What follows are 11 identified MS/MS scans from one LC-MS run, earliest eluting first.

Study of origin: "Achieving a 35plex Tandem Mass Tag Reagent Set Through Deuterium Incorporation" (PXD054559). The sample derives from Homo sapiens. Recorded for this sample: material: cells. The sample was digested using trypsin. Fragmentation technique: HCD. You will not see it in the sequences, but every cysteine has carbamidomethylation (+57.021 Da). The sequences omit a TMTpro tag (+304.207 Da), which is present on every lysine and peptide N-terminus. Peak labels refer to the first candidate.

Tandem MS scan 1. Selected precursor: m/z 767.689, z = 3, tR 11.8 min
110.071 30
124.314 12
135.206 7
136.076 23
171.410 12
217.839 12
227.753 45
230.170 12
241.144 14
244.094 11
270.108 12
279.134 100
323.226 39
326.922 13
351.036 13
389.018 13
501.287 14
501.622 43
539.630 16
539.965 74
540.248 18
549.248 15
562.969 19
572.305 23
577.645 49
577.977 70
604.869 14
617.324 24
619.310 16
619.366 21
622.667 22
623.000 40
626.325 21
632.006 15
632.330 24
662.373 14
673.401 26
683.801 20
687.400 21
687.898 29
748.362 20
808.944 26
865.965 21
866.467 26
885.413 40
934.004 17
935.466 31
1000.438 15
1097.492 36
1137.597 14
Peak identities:
619.310	y6
748.362	y7 +E
885.413	y8 +H
1000.438	y9 +D
1097.492	y10 +P
549.248	y10^2
683.801	y13^2 +PGD
662.373	b3 +VEE
935.466	b6 +EGS
540.248	y10-H2O^2
270.108	internal PGD
110.071	Imm-H
ID: VEEEGSPGDPDHEASTQGR
Reliability: probable, 90%
Formula: C87[13C]7H146N26[15N]2O39 | Calculated mass: 2300.0478 Da | Bond coverage: 7 of 18 | Protein match: Opioid growth factor receptor (OGFR, Q9NZT2) | Precursor neutral mass: 2300.045 Da | Order not fixed by the main ion series: V1-E3, E4-S6, P7-D9, A14-R19

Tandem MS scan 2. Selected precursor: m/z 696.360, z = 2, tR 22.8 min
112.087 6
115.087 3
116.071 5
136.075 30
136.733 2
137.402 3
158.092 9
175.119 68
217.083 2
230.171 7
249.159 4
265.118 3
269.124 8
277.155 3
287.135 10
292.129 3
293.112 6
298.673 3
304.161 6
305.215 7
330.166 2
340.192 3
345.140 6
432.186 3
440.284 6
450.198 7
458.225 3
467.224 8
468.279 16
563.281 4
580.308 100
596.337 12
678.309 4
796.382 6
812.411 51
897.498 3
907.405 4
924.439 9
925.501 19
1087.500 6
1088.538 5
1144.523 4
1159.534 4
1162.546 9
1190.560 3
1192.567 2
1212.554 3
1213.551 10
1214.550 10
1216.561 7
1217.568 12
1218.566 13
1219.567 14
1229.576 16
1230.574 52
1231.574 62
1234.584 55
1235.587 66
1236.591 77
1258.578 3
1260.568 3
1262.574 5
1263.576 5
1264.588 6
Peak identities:
175.119	y1 +R
304.161	y2 +E
467.224	y3 +Y
580.308	y4 +L
796.382	y6 +TD
924.439	y7 +Q
468.279	b1 +Y
596.337	b2 +Q
812.411	b4 +TD
925.501	b5 +L
158.092	y1-NH3
287.135	y2-NH3
450.198	y3-NH3
563.281	y4-NH3
678.309	y5-NH3
440.284	a1
897.498	a5
217.083	internal TD
249.159	internal LY-CO
265.118	internal YE-CO
277.155	internal LY
293.112	internal YE
330.166	internal TDL
345.140	internal QTD
458.225	internal QTDL
112.087	Imm-R-NH3
136.075	Imm-Y
305.215	cleaved tag
ID: YQTDLYER
Reliability: secure, 99%
Formula: C56[13C]7H95N13[15N]2O20 | Calculated mass: 1390.7053 Da | Bond coverage: 6 of 7 | Protein match: Peptidyl-prolyl cis-trans isomerase-like 4 (PPIL4, Q8WUA2) | Precursor neutral mass: 1390.705 Da | Order not fixed by the main ion series: T3-D4

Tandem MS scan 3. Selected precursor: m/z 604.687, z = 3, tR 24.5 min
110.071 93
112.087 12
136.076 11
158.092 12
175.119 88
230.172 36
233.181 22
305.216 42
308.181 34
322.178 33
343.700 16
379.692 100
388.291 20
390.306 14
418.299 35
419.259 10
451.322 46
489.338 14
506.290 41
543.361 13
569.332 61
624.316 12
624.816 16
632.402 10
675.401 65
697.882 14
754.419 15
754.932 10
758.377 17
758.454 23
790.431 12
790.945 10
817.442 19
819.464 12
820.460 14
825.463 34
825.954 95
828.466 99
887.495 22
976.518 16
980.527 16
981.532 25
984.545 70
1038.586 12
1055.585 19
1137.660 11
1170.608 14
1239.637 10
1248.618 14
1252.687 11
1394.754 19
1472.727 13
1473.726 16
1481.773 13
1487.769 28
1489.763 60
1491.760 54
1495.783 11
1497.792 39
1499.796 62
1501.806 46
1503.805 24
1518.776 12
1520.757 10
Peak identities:
175.119	y1 +R
1038.586	y7
1137.660	y8 +V
569.332	y8^2
1252.687	y9 +D
1394.754	y11 +AA
697.882	y11^2
418.299	b1 +L
489.338	b2 +A
675.401	b4 +AD
632.402	b7^2 +VGK
819.464	b11^2
158.092	y1-NH3
390.306	a1
112.087	Imm-R-NH3
305.216	cleaved tag
ID: LAADVGKSGTER
Reliability: secure, 99%
Formula: C65[13C]14H136N18[15N]4O25 | Calculated mass: 1811.0398 Da | Bond coverage: 7 of 11 | Protein match: ADP/ATP translocase 3 (SLC25A6, P12236) | Precursor neutral mass: 1811.039 Da | Order not fixed by the main ion series: G6-K7, S8-E11
Likely interfering peptide: GGSHDAPENTLAAIR [z=3] - b2 419.259, b3 506.290, y5 543.361, b5 758.377, y7 758.454, y8 887.495, y9 984.545, y10 1055.585, y11 1170.608

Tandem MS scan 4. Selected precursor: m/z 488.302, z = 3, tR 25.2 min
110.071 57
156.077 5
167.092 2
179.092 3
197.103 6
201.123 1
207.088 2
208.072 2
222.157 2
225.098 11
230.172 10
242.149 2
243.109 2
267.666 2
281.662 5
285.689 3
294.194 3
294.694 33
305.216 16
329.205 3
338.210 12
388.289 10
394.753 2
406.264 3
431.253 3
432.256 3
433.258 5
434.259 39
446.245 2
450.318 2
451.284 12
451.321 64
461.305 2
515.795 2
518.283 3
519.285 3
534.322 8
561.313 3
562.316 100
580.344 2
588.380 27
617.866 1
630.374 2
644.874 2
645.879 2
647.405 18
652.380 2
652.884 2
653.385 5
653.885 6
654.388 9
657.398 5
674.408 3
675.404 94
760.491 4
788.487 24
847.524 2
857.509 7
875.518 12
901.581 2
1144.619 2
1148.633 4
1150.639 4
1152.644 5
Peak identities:
451.321	y1 +K
588.380	y2 +H
294.694	y2^2
338.210	y3^2 +S
394.753	y4^2 +L
901.581	y5 +L
434.259	b1 +E
562.316	b2 +Q
675.404	b3 +L
788.487	b4 +L
875.518	b5 +S
657.398	y3-H2O
329.205	y3-H2O^2
857.509	b5-H2O
406.264	a1
534.322	a2
647.405	a3
760.491	a4
847.524	a5
197.103	internal SH-CO
201.123	internal LS
207.088	internal SH-H2O
225.098	internal SH
242.149	internal QL
110.071	Imm-H
305.216	cleaved tag
ID: EQLLSHK
Reliability: secure, 99%
Formula: C53[13C]14H113N13[15N]4O18 | Calculated mass: 1461.8801 Da | Bond coverage: 6 of 6 | Protein match: E3 ubiquitin-protein ligase listerin (LTN1, O94822) | Precursor neutral mass: 1461.884 Da | Order not fixed by the main ion series: none

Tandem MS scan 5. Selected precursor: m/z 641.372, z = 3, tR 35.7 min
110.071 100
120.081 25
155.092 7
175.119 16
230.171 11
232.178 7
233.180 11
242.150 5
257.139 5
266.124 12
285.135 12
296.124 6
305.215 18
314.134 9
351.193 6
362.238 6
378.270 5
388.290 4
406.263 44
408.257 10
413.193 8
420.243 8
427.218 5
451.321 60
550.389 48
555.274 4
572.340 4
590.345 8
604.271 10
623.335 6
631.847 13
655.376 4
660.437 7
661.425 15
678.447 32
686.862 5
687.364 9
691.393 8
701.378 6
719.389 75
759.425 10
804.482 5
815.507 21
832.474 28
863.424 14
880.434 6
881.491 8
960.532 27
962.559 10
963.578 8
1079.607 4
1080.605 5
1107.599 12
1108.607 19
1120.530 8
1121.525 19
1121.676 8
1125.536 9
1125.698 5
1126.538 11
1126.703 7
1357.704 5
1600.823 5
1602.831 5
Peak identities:
451.321	y1 +K
550.389	y2 +V
678.447	y3 +Q
815.507	y4 +H
408.257	y4^2
406.263	b1 +T
590.345	b3 +PS
719.389	b4 +E
832.474	b5 +I
960.532	b6 +Q
1107.599	b7 +F
686.862	b9^2 +HQ
660.437	y3-H2O
661.425	y3-NH3
572.340	b3-H2O
701.378	b4-H2O
378.270	a1
691.393	a4
804.482	a5
1079.607	a7
242.150	internal IQ
257.139	internal FH-CO
266.124	internal HQ
285.135	internal FH
296.124	internal PSE-H2O
314.134	internal PSE
413.193	internal QFH
427.218	internal PSEI
555.274	internal PSEIQ
110.071	Imm-H
120.081	Imm-F
305.215	cleaved tag
687.364	b9^2+i
1080.605	a7+i
ID: TPSEIQFHQVK
Reliability: secure, 99%
Formula: C75[13C]14H142N18[15N]4O24 | Calculated mass: 1921.0918 Da | Bond coverage: 9 of 10 | Protein match: Mitogen-activated protein kinase kinase kinase kinase 2 (MAP4K2, Q12851) | Precursor neutral mass: 1921.094 Da | Order not fixed by the main ion series: P2-S3

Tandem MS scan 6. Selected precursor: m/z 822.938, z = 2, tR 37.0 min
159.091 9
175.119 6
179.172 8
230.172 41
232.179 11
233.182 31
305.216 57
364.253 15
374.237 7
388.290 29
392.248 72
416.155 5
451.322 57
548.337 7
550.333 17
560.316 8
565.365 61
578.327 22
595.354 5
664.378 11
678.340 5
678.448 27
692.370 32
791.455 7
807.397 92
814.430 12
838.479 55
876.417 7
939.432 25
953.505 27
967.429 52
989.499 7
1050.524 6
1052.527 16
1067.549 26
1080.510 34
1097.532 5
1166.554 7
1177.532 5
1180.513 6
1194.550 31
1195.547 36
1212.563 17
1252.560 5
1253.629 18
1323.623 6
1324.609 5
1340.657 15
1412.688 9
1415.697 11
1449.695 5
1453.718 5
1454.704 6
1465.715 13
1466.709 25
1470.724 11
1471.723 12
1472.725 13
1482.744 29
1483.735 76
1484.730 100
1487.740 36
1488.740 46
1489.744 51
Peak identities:
451.322	y1 +K
565.365	y2 +N
678.448	y3 +L
838.479	y4 +C
953.505	y5 +D
1067.549	y6 +N
1253.629	y7 +W
392.248	b1 +S
578.327	b2 +W
692.370	b3 +N
807.397	b4 +D
967.429	b5 +C
1080.510	b6 +L
1194.550	b7 +N
548.337	y2-NH3
1050.524	y6-NH3
560.316	b2-H2O
1177.532	b7-NH3
364.253	a1
550.333	a2
664.378	a3
939.432	a5
1166.554	a7
814.430	parent-NH3^2
416.155	internal WND
159.091	Imm-W
305.216	cleaved tag
1195.547	b7+i
ID: SWNDCLNK
Reliability: secure, 99%
Formula: C59[13C]14H115N15[15N]4O21S | Calculated mass: 1643.8587 Da | Bond coverage: 7 of 7 | Protein match: FACT complex subunit SPT16 (SUPT16H, Q9Y5B9) | Precursor neutral mass: 1643.861 Da | Order not fixed by the main ion series: none

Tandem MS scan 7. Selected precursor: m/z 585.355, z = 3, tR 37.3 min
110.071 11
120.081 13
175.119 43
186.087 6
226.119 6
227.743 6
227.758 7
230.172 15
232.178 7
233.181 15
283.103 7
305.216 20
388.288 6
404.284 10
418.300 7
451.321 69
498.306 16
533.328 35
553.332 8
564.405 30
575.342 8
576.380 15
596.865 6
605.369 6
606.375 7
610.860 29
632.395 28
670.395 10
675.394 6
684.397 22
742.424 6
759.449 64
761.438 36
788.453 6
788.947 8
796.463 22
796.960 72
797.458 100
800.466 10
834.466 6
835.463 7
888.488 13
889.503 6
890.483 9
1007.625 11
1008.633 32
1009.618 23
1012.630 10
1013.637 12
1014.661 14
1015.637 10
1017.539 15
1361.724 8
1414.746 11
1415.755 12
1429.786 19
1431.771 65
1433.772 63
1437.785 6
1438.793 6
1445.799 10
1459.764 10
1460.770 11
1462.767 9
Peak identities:
175.119	y1 +R
605.369	y5
759.449	y7 +PG
888.488	y8 +E
1017.539	y9 +E
498.306	b3^2 +KEE
575.342	b5^2 +PG
610.860	b6^2 +A
684.397	b7^2 +F
742.424	y7-NH3
675.394	b7-H2O^2
226.119	internal PGA
120.081	Imm-F
305.216	cleaved tag
ID: KEEPGAFVIR
Reliability: secure, 99%
Formula: C68[13C]14H134N16[15N]4O21 | Calculated mass: 1753.0384 Da | Bond coverage: 7 of 9 | Protein match: Tensin-4 (TNS4, Q8IZW8) | Precursor neutral mass: 1753.043 Da | Order not fixed by the main ion series: P4-G5, V8-I9

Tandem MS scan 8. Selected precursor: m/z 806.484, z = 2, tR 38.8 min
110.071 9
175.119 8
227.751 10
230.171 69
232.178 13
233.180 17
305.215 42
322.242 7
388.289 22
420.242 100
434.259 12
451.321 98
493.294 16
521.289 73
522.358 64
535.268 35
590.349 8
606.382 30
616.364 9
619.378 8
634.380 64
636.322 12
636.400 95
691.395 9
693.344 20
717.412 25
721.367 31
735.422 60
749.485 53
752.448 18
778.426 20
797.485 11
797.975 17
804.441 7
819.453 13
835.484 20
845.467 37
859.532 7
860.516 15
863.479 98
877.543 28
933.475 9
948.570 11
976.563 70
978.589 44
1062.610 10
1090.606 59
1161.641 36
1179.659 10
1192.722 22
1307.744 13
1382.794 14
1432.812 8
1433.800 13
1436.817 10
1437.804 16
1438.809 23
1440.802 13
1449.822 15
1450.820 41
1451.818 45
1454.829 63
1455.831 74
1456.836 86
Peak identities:
451.321	y1 +K
522.358	y2 +A
636.400	y3 +N
749.485	y4 +L
877.543	y5 +Q
978.589	y6 +T
1192.722	y8 +TL
420.242	b1 +D
521.289	b2 +T
634.380	b3 +L
735.422	b4 +T
863.479	b5 +Q
976.563	b6 +L
1090.606	b7 +N
1161.641	b8 +A
619.378	y3-NH3
860.516	y5-NH3
616.364	b3-H2O
717.412	b4-H2O
845.467	b5-H2O
493.294	a2
606.382	a3
835.484	a5
948.570	a6
1062.610	a7
797.975	parent-NH3^2
305.215	cleaved tag
ID: DTLTQLNAK
Reliability: secure, 99%
Formula: C58[13C]14H124N14[15N]4O22 | Calculated mass: 1610.9489 Da | Bond coverage: 8 of 8 | Protein match: Utrophin (UTRN, P46939) | Precursor neutral mass: 1610.953 Da | Order not fixed by the main ion series: none

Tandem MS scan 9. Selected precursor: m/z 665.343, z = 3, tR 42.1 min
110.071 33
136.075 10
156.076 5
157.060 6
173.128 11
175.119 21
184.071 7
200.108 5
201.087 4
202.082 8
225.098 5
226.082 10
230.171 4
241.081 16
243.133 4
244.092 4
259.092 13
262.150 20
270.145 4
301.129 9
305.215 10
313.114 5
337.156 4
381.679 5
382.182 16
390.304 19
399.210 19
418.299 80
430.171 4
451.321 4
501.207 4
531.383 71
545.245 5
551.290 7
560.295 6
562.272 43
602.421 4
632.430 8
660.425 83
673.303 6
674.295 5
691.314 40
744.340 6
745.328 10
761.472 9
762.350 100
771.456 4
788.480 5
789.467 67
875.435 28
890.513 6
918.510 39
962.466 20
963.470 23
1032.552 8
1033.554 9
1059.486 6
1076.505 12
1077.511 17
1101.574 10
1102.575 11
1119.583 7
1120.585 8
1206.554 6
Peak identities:
175.119	y1 +R
262.150	y2 +S
399.210	y3 +H
200.108	y3^2
562.272	y4 +Y
691.314	y5 +E
762.350	y6 +A
381.679	y6^2
875.435	y7 +L
962.466	y8 +S
1076.505	y9 +N
418.299	b1 +I
531.383	b2 +L
660.425	b3 +E
789.467	b4 +E
918.510	b5 +E
1032.552	b6 +N
1119.583	b7 +S
382.182	y3-NH3
545.245	y4-NH3
673.303	y5-H2O
674.295	y5-NH3
337.156	y5-H2O^2
744.340	y6-H2O
745.328	y6-NH3
1059.486	y9-NH3
771.456	b4-H2O
1101.574	b7-H2O
390.304	a1
632.430	a3
761.472	a4
890.513	a5
184.071	internal NS-H2O
201.087	internal AE
202.082	internal NS
225.098	internal HS
226.082	internal EN-H2O
241.081	internal EE-H2O
243.133	internal LE
244.092	internal EN
259.092	internal EE
301.129	internal YH
430.171	internal EYH
501.207	internal AEYH
110.071	Imm-H
136.075	Imm-Y
305.215	cleaved tag
963.470	y8+i
1033.554	b6+i
1102.575	b7-H2O+i
1120.585	b7+i
ID: ILEEENSLAEYHSR
Reliability: secure, 99%
Formula: C80[13C]7H137N21[15N]2O30 | Calculated mass: 1993.0077 Da | Bond coverage: 13 of 13 | Protein match: Activating signal cointegrator 1 (TRIP4, Q15650) | Precursor neutral mass: 1993.007 Da | Order not fixed by the main ion series: none

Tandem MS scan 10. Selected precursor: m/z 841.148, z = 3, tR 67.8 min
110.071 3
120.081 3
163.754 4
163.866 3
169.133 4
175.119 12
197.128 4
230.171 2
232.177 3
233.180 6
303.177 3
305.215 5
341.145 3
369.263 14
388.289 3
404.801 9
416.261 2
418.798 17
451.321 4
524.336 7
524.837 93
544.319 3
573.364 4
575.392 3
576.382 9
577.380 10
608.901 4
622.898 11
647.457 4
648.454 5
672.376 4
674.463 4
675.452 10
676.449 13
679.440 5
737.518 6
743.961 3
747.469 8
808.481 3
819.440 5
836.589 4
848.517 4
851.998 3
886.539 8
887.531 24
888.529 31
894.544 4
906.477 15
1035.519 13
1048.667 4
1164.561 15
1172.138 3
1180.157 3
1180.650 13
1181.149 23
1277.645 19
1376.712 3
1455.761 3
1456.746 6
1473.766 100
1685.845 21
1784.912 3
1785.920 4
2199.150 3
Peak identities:
175.119	y1 +R
303.177	y2 +Q
416.261	y3 +L
544.319	y4 +Q
672.376	y5 +Q
819.440	y6 +F
906.477	y7 +S
1035.519	y8 +E
1164.561	y9 +E
1277.645	y10 +L
1376.712	y11 +V
1473.766	y12 +P
1685.845	y14 +PD
1784.912	y15 +V
737.518	b1 +K
369.263	b1^2
836.589	b2 +V
418.798	b2^2
1048.667	b4 +PD
524.837	b4^2
573.364	b5^2 +P
622.898	b6^2 +V
679.440	b7^2 +L
743.961	b8^2 +E
808.481	b9^2 +E
851.998	b10^2 +S
1455.761	y12-H2O
1456.746	y12-NH3
169.133	internal VP-CO
197.128	internal VP
120.081	Imm-F
305.215	cleaved tag
1785.920	y15+i
ID: KVPDPVLEESFQQLQR
Reliability: secure, 99%
Formula: C101[13C]14H187N25[15N]4O33 | Calculated mass: 2520.4197 Da | Bond coverage: 14 of 15 | Protein match: Periplakin (PPL, O60437) | Precursor neutral mass: 2520.422 Da | Order not fixed by the main ion series: P3-D4

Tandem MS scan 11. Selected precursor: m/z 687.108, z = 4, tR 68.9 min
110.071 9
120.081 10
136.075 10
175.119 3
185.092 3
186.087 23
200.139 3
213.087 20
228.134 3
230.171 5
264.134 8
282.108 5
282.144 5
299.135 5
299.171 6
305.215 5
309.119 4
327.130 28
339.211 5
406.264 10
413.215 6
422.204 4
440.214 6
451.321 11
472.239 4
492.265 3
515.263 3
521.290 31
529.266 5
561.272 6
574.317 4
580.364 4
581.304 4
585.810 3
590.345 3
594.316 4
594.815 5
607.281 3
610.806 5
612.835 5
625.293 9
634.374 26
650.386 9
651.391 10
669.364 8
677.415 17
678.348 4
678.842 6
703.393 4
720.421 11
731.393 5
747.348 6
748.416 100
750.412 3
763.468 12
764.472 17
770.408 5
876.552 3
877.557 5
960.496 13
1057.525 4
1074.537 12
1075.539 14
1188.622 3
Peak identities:
451.321	y1 +K
580.364	y2 +E
677.415	y3 +P
339.211	y3^2
561.272	b7^2
610.806	b8^2 +V
747.348	b11^2 +SGE
110.071	Imm-H
120.081	Imm-F
305.215	cleaved tag
ID: FHM(ox)VDGNVSGEFTDLVPEK
Reliability: probable, 90%
Formula: C110[13C]14H191N25[15N]4O38S | Calculated mass: 2744.3977 Da | Bond coverage: 6 of 18 | Protein match: Activator of 90 kDa heat shock protein ATPase homolog 1 (AHSA1, O95433) | Precursor neutral mass: 2744.403 Da | Order not fixed by the main ion series: F1-N7, S9-E11, F12-V16